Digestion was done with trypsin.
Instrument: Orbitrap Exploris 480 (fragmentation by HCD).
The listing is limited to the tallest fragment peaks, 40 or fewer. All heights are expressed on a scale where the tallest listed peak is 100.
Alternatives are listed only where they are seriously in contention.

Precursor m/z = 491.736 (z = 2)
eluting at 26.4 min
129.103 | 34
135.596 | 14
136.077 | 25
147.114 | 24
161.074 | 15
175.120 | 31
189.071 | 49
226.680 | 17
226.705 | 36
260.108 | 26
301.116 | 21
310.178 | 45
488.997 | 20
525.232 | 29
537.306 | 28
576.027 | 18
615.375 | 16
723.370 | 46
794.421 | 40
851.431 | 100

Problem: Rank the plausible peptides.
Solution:
1) MGAADNIYK - 99%

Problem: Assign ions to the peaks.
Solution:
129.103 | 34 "y1-18"
135.596 | 14 "n/a"
136.077 | 25 "imm Y"
147.114 | 24 "y1"
161.074 | 15 "a2"
175.120 | 31 "n/a"
189.071 | 49 "b2"
226.680 | 17 "n/a"
226.705 | 36 "n/a"
260.108 | 26 "b3"
301.116 | 21 "internal ADN"
310.178 | 45 "y2"
488.997 | 20 "n/a"
525.232 | 29 "n/a"
537.306 | 28 "y4"
576.027 | 18 "n/a"
615.375 | 16 "n/a"
723.370 | 46 "y6"
794.421 | 40 "n/a"
851.431 | 100 "y8"

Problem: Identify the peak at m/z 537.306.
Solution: For m/z 537.306, the assignment is y4: the last 4 residues (NIYK), charge 1+.

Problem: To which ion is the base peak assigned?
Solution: The identity of the m/z 851.431 peak is y8: the last 8 residues (GAADNIYK), charge 1+.

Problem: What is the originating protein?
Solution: DNA mismatch repair protein Msh3 (MSH3, P20585), residues 939 to 947.